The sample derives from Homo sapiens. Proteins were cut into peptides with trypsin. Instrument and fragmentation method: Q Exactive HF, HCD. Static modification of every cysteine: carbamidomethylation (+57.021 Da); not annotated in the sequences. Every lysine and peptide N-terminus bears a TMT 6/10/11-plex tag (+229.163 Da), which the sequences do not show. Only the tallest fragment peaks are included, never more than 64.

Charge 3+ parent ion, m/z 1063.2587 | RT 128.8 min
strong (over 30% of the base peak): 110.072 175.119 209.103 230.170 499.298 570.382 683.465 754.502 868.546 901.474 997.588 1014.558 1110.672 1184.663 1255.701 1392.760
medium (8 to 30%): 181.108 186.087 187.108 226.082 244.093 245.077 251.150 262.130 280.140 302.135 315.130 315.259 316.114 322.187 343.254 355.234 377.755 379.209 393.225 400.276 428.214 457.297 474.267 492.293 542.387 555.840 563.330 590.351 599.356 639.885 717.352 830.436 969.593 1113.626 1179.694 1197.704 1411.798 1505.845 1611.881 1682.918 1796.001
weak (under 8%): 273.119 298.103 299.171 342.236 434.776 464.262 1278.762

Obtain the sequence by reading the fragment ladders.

The precursor at m/z 1063.2587 with charge 3+ has a neutral mass of 3186.754 Da.

y ladder, starting at 19.018 for water plus a proton, read from the C-terminus:
y1 175.119: +156.101 = R
y(n) 474.267: +299.148 = possibly L/I + W
y(n) 717.352: +243.085 = possibly D + Q, or E + N, or G + W
y(n) 830.436: +113.084 = L/I
y(n) 901.474: +71.038 = A
y(n) 1014.558: +113.084 = L/I
y(n) 1113.626: +99.068 = V
y(n) 1184.663: +71.037 = A
y(n) 1255.701: +71.038 = A
y(n) 1392.760: +137.059 = H
y(n) 1505.845: +113.085 = L/I
The gap from the last y ion to the whole peptide (MH+) is 1681.92, which corresponds to a stretch that the mass alone does not identify

The b-ion series, read from the N-terminus, with a start of 1.007 (one proton):
b1 343.254: +342.247 = L/I with the terminal +229.16
b2 400.276: +57.022 = G
b3 457.297: +57.021 = G
b4 570.382: +113.085 = L/I
b5 683.465: +113.083 = L/I
b6 754.502: +71.037 = A
b7 868.546: +114.044 = N
b8 997.588: +129.042 = E
b9 1110.672: +113.084 = L/I
b10 1197.704: +87.032 = S
b12 1411.798: +214.094 = possibly D + V
b14 1611.881: +200.083 = possibly A + E
b15 1682.918: +71.037 = A
b16 1796.001: +113.083 = L/I

The steps fix LGGLLANELS{214.094}{200.083}ALHAAVLAL{243.085}{299.148}R, where a mass stands for residues that they leave open. L stands for leucine or isoleucine, which have the same mass.

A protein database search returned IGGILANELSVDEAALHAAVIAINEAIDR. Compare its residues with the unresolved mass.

VD accounts for the 214.094 gap (calc. 214.095).
EA accounts for the 200.083 gap (calc. 200.080).
NE accounts for the 243.085 gap (calc. 243.086).
AID accounts for the 299.148 gap (calc. 299.148).
Its calculated mass is 3186.745 Da, and the precursor gives 3186.754.

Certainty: confident
Peak annotations: 110.072 = imm H | 175.119 = y1 | 181.108 = internal HA-CO | 186.087 = internal AN | 187.108 = internal SV | 209.103 = internal HA | 226.082 = internal NE-H2O | 230.170 = whole tag | 244.093 = internal NE | 245.077 = internal DE | 251.150 = internal LH | 273.119 = y2-NH3 | 280.140 = internal HAA | 298.103 = internal DEA-H2O | 299.171 = internal LAN | 302.135 = internal SVD | 315.130 = internal ANE | 315.259 = a1 | 316.114 = internal DEA | 322.187 = internal ALH | 343.254 = b1 | 355.234 = internal GILA | 379.209 = internal HAAV | 393.225 = internal AALH | 400.276 = b2 | 428.214 = internal LANE | 457.297 = b3 | 474.267 = y4 | 542.387 = a4 | 570.382 = b4 | 683.465 = b5 | 717.352 = y6 | 754.502 = b6 | 830.436 = y7 | 868.546 = b7 | 901.474 = y8 | 969.593 = a8 | 997.588 = b8 | 1014.558 = y9 | 1110.672 = b9 | 1113.626 = y10 | 1179.694 = b10-H2O | 1184.663 = y11 | 1197.704 = b10 | 1255.701 = y12 | 1278.762 = b11-H2O | 1392.760 = y13 | 1411.798 = b12 | 1505.845 = y14 | 1611.881 = b14 | 1682.918 = b15 | 1796.001 = b16